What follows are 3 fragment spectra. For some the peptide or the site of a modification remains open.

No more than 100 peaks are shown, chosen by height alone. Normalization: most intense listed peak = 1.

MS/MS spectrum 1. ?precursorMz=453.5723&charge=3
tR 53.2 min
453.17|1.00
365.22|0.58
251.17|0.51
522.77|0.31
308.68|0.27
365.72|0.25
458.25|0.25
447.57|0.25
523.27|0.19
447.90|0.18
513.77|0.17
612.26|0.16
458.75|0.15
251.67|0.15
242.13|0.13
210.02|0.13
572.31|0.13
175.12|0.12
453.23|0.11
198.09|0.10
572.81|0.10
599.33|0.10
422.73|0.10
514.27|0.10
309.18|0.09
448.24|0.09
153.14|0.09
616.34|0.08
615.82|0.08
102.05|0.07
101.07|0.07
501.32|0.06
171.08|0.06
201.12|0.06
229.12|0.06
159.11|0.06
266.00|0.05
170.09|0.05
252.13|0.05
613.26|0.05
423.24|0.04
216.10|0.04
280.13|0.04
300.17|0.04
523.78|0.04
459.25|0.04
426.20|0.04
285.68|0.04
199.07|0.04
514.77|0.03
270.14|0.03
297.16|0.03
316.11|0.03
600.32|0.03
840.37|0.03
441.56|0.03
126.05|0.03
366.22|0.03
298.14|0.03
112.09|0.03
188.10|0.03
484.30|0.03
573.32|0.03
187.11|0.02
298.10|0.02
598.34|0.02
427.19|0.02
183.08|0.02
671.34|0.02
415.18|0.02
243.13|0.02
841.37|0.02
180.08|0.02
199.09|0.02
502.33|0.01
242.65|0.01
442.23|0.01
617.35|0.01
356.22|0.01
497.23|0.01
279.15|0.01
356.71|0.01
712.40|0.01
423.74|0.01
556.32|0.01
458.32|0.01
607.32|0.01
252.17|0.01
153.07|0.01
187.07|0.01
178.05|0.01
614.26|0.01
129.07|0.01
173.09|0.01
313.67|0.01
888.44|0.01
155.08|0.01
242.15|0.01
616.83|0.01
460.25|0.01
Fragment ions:
y1	175.12
y12(2+)	615.82
b2	201.12
b7	599.33
b8	712.40
b9	840.37
b2-H2O	183.08
a1	102.05
p-H2O(3+)	447.57
b7 M+1	600.32
b9 M+1	841.37
Candidate peptides:
  EAVGGQGLKTENR - tentative
  TPREDWERIR as its M+1 isotope - speculative
The evidence is split between these peptides.

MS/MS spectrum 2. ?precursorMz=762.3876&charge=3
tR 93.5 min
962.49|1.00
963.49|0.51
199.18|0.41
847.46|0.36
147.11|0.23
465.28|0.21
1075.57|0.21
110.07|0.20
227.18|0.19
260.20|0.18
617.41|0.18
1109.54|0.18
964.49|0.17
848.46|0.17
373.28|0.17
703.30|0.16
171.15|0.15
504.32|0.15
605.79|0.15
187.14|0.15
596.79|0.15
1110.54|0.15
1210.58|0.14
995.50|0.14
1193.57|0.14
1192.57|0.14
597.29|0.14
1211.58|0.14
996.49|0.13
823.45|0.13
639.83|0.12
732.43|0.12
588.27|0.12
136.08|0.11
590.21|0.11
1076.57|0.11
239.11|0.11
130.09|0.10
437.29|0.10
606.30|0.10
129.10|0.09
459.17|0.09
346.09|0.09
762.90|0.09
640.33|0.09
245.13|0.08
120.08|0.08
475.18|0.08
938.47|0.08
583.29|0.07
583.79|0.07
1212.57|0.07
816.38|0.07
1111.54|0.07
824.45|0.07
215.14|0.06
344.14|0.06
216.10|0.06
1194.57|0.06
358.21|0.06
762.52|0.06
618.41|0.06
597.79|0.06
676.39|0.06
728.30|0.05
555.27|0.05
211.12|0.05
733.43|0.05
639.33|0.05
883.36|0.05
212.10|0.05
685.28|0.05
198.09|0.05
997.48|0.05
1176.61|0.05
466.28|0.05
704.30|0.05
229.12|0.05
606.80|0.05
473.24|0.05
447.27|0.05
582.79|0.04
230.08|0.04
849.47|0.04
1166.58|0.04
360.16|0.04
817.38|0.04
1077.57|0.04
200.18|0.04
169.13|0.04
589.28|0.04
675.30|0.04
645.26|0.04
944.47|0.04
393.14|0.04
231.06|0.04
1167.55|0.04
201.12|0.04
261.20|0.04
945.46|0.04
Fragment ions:
y1	147.11
y8	962.49
y12(2+)	703.30
b3	360.16
b5	588.27
y1-H2O	129.10
y1-NH3	130.09
y3-NH3	358.21
y8-H2O	944.47
b2-H2O	227.18
Candidate peptides:
  [Acetyl]-MADLDVPPQVSQSKTRDLDK - good
Intensity explained: 19%
Order not shown by the fragments: M1-D3, L4-D5, V6-P8, Q9-Q12, S13-D19

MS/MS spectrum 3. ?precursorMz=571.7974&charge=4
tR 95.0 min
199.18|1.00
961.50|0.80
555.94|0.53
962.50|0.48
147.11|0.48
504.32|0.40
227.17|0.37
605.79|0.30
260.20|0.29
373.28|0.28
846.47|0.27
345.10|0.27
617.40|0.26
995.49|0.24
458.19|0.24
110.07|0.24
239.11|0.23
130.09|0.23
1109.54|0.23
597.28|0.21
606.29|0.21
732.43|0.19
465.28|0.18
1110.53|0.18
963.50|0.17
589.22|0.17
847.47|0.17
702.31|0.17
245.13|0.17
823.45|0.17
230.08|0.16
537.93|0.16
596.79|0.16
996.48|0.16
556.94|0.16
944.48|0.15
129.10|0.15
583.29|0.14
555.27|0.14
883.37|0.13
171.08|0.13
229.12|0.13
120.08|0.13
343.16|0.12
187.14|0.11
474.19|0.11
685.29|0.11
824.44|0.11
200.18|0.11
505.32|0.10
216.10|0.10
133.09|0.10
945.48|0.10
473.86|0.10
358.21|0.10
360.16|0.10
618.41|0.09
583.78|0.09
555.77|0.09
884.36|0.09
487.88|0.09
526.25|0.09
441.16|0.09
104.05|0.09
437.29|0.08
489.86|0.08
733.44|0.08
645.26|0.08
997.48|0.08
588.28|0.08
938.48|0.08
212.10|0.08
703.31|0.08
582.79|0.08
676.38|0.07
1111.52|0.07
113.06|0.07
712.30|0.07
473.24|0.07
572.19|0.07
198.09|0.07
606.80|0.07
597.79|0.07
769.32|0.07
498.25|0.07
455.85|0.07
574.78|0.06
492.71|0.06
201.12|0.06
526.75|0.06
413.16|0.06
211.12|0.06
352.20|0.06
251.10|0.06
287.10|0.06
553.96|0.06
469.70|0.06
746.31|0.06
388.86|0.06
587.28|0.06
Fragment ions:
y1	147.11
y2	260.20
y3	373.28
y3(2+)	187.14
y4	504.32
y5	617.40
y6	732.43
y7	846.47
y8	961.50
y9(2+)	537.93
y10(2+)	588.28
y11(2+)	645.26
b2	227.17
b4	465.28
b6	676.38
b7	823.45
b10(2+)	555.27
b11(2+)	605.79
y1-H2O	129.10
y1-NH3	130.09
y8-NH3	944.48
a2	199.18
a4	437.29
M immonium	104.05
H immonium	110.07
F immonium	120.08
y4 M+1	505.32
y5 M+1	618.41
y6 M+1	733.44
b7 M+1	824.44
y7 M+1	847.47
y8-NH3 M+1	945.48
y8 M+1	962.50
Candidate peptides:
  IITHPNFNGNTLDNDIMLIK as its M+1 isotope - good
  KNDVVETKPTPKEAEAEAEAK - speculative
The evidence is split between these peptides.
Intensity explained: 50%
Order not shown by the fragments: T3-H4, P5-N6, N8-G9

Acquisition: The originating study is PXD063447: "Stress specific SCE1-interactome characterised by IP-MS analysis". Sampled organism(s): Arabidopsis thaliana. Peptides were produced with trypsin as the protease. Instrument: Q Exactive. Low-resolution MS/MS; allow 0.5 m/z on fragment masses.